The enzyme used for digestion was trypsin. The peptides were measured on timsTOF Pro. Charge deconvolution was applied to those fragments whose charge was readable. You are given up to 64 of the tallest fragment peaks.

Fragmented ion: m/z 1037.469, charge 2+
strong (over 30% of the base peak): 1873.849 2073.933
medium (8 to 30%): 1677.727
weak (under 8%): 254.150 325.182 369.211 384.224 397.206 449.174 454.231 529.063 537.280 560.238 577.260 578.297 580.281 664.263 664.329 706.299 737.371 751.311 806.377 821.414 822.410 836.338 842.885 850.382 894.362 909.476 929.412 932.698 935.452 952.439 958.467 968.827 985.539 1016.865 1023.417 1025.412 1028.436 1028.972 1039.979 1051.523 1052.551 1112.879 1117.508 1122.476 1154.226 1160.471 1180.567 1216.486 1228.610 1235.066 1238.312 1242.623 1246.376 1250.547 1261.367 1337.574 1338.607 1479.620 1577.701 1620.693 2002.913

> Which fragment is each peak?
ion	m/z
int. PVG	254.150
b4	397.206
b5	454.231
int. PVGPW	537.280
y4-NH3	560.238
y4	577.260
y5	706.299
b7	737.371
b8-H2O	806.377
y7	894.362
b9	952.439
y8	1023.417
p-NH3 2+	1028.972
b10	1051.523
y9	1122.476
b11	1180.567
y10	1250.547
y11	1337.574
y13	1620.693
y14	1677.727
y16	1873.849
y17	2002.913
p	2073.933

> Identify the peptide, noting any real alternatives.
1. AEPVGPWSQVEGMEDWEK (99%)

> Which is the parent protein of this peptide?
Zinc-alpha-2-glycoprotein (Azgp1, Q64726), residues 63 to 80.